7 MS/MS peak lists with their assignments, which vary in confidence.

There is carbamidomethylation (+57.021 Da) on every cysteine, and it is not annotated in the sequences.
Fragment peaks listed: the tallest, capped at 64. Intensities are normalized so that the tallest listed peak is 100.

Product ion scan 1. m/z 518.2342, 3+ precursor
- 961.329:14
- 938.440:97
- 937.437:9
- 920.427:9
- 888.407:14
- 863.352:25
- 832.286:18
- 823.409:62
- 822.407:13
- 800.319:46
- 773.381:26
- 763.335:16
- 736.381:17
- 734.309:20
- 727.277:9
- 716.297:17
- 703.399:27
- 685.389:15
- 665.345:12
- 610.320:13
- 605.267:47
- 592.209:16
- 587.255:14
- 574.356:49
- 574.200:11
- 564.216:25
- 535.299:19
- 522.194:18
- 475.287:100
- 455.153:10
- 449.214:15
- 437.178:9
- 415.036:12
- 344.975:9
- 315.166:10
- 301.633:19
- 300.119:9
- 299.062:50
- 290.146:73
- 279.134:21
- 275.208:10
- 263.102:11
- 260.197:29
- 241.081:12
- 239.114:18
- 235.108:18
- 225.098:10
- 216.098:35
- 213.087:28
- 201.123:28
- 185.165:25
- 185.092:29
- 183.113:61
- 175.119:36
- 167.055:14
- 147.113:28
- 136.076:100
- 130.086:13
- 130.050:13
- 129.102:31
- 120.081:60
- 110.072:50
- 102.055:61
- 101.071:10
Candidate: EVTHS[Phospho]SEEVSQIK (50%); alternatively EVTHSS[Phospho]EEVSQIK (25%); alternatively EVT[Phospho]HSSEEVSQIK (10%)
Explained peaks (first sequence):
mz,ion
147.113,y1
260.197,y2
475.287,y4
574.356,y5
703.399,y6
129.102,y1-H2O
130.086,y1-NH3
685.389,y6-H2O
449.214,b4-H2O
832.286,b7-H2O
961.329,b8-H2O
102.055,a1
201.123,a2
315.166,VSQ internal
101.071,Imm-Q
110.072,Imm-H

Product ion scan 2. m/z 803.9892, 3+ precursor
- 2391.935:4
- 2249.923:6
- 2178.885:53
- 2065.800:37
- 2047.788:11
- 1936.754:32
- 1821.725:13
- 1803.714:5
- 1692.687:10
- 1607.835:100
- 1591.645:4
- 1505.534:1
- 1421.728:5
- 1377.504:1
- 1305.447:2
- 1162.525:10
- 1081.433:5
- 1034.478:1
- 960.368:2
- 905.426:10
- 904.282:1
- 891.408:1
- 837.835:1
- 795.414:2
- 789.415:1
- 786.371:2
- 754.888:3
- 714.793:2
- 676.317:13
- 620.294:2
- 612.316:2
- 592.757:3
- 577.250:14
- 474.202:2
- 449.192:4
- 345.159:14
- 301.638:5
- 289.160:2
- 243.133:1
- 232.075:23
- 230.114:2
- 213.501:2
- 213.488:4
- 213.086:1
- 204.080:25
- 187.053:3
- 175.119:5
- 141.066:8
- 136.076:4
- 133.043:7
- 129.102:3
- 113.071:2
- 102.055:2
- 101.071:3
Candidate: CALEDETYEDGAETQVQCNR + a sodium ion in place of a proton (+21.982 Da) (site open) (90%)
Explained peaks:
mz,ion
175.119,y1
289.160,y2
449.192,y3
577.250,y4
676.317,y5
905.426,y7
1162.525,y10
714.793,y12 2+
1591.645,y13
1692.687,y14
1821.725,y15
1936.754,y16
2065.800,y17
2178.885,y18
2249.923,y19
232.075,b2
345.159,b3
474.202,b4
1305.447,b11
1505.534,b13
837.835,y14-H2O 2+
1803.714,y15-H2O
960.368,y16-NH3 2+
2047.788,y17-H2O
1081.433,y18-NH3 2+
133.043,a1
204.080,a2
230.114,TQ internal
243.133,LE internal
101.071,Imm-Q
102.055,Imm-E
136.076,Imm-Y

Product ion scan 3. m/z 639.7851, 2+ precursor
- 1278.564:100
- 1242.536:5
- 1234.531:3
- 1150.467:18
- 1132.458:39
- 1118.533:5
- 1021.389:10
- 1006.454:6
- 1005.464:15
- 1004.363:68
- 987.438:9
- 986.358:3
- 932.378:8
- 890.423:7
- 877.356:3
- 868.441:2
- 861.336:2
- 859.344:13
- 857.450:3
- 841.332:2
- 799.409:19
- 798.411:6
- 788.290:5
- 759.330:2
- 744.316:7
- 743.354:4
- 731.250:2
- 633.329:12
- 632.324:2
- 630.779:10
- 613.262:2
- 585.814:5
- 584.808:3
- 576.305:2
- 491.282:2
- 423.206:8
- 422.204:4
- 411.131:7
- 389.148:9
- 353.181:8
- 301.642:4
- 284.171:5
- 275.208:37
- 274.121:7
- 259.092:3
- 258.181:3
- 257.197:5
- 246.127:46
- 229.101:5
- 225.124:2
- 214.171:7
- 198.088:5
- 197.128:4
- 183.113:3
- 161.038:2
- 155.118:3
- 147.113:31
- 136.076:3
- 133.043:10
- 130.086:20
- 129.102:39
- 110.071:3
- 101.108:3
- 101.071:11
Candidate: CLDFTETDKK + a sodium ion in place of a proton (+21.982 Da) (site open) (90%)
Explained peaks:
mz,ion
147.113,y1
275.208,y2
491.282,y4
868.441,y7
1118.533,y9
274.121,b2
411.131,b3
788.290,b6
1004.363,b8
1132.458,b9
129.102,y1-H2O
130.086,y1-NH3
257.197,y2-H2O
258.181,y2-NH3
987.438,y8-H2O
986.358,b8-H2O
133.043,a1
246.127,a2
630.779,parent-H2O 2+
1278.564,parent
101.108,Imm-K

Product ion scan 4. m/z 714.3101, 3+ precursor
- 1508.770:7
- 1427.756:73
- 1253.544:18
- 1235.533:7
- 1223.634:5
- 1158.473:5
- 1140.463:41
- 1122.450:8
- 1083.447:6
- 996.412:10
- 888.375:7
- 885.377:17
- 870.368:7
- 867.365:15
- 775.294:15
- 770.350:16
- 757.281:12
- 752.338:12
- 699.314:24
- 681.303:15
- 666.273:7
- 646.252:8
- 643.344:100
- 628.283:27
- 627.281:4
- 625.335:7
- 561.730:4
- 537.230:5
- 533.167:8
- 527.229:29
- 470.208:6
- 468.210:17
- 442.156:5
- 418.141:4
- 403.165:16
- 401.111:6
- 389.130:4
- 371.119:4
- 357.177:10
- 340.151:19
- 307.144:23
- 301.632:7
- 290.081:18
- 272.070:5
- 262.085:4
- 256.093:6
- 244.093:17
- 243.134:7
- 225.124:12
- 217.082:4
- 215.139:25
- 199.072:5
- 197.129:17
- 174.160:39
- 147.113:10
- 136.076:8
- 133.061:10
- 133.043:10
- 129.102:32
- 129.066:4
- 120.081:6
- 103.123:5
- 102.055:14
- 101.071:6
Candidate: ELDQCEILGSE[Dehydrated]DAATGYCK (40%); alternatively ELDQCEILGS[Dehydrated]EDAATGYCK (30%); alternatively ELDQCEILGSED[Dehydrated]AATGYCK (15%)
Explained peaks (first sequence):
mz,ion
147.113,y1
307.144,y2
470.208,y3
527.229,y4
699.314,y6
770.350,y7
885.377,y8
996.412,y9
1083.447,y10
1140.463,y11
1253.544,y12
627.281,y12 2+
243.134,b2
646.252,b5
775.294,b6
888.375,b7
129.102,y1-H2O
681.303,y6-H2O
752.338,y7-H2O
867.365,y8-H2O
1122.450,y11-H2O
561.730,y11-H2O 2+
1235.533,y12-H2O
225.124,b2-H2O
340.151,b3-H2O
468.210,b4-H2O
757.281,b6-H2O
870.368,b7-H2O
102.055,a1
215.139,a2
199.072,SE[Dehydrated] internal
244.093,DQ internal
256.093,GSE[Dehydrated] internal
262.085,CE-CO internal
272.070,CE-H2O internal
290.081,CE internal
357.177,LDQ internal
371.119,GSE[Dehydrated]D internal
403.165,CEI internal
418.141,QCE internal
533.167,DQCE internal
101.071,Imm-Q
133.043,Imm-C(cam)
136.076,Imm-Y

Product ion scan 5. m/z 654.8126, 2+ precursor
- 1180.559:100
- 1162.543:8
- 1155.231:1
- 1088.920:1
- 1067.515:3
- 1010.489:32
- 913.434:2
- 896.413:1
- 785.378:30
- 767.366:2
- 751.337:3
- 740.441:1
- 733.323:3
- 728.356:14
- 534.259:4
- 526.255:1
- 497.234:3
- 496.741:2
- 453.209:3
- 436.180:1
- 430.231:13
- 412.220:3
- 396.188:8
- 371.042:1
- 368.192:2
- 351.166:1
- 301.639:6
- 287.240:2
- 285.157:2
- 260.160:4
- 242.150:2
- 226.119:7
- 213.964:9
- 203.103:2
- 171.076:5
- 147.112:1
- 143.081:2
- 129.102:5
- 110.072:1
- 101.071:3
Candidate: GAP[Oxidation]GPQGPGGSP[Oxidation]GP[Oxidation]K (75%); alternatively other (25%)
Explained peaks:
mz,ion
147.112,y1
260.160,y2
430.231,y4
728.356,y8
785.378,y9
913.434,y10
1010.489,y11
1067.515,y12
534.259,y12 2+
1180.559,y13
396.188,b5
129.102,y1-H2O
242.150,y2-H2O
412.220,y4-H2O
767.366,y9-H2O
896.413,y10-NH3
496.741,y11-H2O 2+
497.234,y11-NH3 2+
1162.543,y13-H2O
101.071,a2
368.192,a5
143.081,P[Oxidation]G-CO internal
171.076,P[Oxidation]G internal
226.119,PQ internal
453.209,P[Oxidation]GPQG internal

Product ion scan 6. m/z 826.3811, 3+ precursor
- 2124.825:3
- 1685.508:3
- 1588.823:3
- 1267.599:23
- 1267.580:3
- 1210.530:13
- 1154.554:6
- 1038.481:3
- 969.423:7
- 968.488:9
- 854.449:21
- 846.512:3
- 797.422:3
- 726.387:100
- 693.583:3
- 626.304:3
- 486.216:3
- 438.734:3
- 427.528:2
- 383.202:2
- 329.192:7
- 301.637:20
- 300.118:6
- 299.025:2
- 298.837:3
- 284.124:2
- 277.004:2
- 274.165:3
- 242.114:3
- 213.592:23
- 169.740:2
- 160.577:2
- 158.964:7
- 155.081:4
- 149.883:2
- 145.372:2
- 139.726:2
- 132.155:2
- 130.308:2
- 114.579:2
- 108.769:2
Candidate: GDSGP[Oxidation]AGPKGEPGSP[Oxidation]GENGAP[Oxidation]GQVGPR (15%); alternatively GDSGPAGP[Oxidation]KGEPGSP[Oxidation]GENGAP[Oxidation]GQVGPR (15%); alternatively other (70%)
Explained peaks (first sequence):
mz,ion
329.192,y3
726.387,y7
797.422,y8
854.449,y9
968.488,y10
1154.554,y12
1267.599,y13
969.423,b11
1210.530,b14
155.081,GP internal
242.114,GP[Oxidation]A internal
284.124,GEP internal
300.118,P[Oxidation]GE internal

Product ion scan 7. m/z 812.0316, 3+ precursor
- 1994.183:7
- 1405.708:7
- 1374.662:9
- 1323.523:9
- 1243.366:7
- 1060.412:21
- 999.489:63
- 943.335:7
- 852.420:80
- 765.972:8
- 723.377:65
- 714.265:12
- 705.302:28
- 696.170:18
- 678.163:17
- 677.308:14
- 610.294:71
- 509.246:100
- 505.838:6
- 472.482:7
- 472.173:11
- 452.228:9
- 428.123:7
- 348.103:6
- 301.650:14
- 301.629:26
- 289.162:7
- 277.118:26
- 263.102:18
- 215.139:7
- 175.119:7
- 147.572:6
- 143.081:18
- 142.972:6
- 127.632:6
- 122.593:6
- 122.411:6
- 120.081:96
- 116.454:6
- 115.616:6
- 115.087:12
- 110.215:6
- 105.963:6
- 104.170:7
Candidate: AAESGNDDNSVFDLFELTGYNR (90%)
Molecular formula: C104H152N28O40
Theoretical neutral mass: 2433.0721 Da
Bond coverage: 10 of 21
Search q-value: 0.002
Explained peaks:
mz,ion
175.119,y1
289.162,y2
452.228,y3
509.246,y4
610.294,y5
723.377,y6
852.420,y7
999.489,y8
1374.662,y11
143.081,b2
1060.412,b11
943.335,b10-H2O
115.087,a2
215.139,LT internal
263.102,FD internal
277.118,FE internal
120.081,Imm-F

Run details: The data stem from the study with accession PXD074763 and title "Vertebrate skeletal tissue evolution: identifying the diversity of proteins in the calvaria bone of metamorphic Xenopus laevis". Organism of origin: Xenopus laevis. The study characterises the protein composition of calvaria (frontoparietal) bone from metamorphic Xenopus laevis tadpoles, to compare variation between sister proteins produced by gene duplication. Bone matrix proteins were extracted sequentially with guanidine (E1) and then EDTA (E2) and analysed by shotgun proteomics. Stage NF60 calvaria cleaned with collagenase/trypsin and dried, chondroitinase-treated, then extracted sequentially with 4 M guanidine (E1) and 0.5 M EDTA (E2). SP3 cleanup and trypsin digestion, reversed-phase nanoLC on UltiMate 3000 with Q Exactive HF-X, HCD. Protein cleavage by trypsin. Instrument used: Q Exactive HF-X. The peak lists were processed by MaxQuant, which moves fragments of known charge to their 1+ m/z.